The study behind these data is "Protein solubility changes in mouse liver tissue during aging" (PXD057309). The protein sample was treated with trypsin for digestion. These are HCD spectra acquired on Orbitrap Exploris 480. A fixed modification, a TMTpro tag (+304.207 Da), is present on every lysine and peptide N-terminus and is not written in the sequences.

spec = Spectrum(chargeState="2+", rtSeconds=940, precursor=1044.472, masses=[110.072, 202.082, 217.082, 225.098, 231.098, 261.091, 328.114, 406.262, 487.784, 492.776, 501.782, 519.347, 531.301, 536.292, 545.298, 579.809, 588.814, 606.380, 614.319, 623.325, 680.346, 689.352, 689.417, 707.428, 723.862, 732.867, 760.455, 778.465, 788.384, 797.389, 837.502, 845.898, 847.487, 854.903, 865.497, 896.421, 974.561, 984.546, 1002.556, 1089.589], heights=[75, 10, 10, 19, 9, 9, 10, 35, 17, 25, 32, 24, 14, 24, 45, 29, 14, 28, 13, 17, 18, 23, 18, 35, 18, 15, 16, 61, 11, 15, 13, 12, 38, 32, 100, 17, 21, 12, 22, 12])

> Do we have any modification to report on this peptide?
Nope.

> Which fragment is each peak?
Imm-H (110.072) | int. SN (202.082) | int. SE (217.082) | int. SH (225.098) | int. TE (231.098) | y2-18 (261.091) | b1 (406.262) | b2 (519.347) | b8-18^2 (536.292) | b8^2 (545.298) | b9-18^2 (579.809) | b9^2 (588.814) | b3 (606.380) | b10-18^2 (623.325) | b11-18^2 (680.346) | b11^2 (689.352) | b4-18 (689.417) | b4 (707.428) | b12-18^2 (723.862) | b12^2 (732.867) | b5-18 (760.455) | b5 (778.465) | b13-18^2 (788.384) | b13^2 (797.389) | a6 (837.502) | b14-18^2 (845.898) | b6-18 (847.487) | b14^2 (854.903) | b6 (865.497) | b15-18^2 (896.421) | a7 (974.561) | b7-18 (984.546) | b7 (1002.556) | b8 (1089.589)

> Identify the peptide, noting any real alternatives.
1) TLSTASHSSSNSEDTEM (confidence 0.99)

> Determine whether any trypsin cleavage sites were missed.
Zero.

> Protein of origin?
Na(+)/H(+) exchange regulatory cofactor NHE-RF3 (Pdzk1, Q9JIL4), residues 503 to 519.

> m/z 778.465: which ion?
The peak at m/z 778.465 is b5: the first 5 residues (TLSTA), charge 1+.

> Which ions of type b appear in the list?
b1, b2, b3, b4, b5, b6, b7, b8, b9, b11, b12, b13 and b14.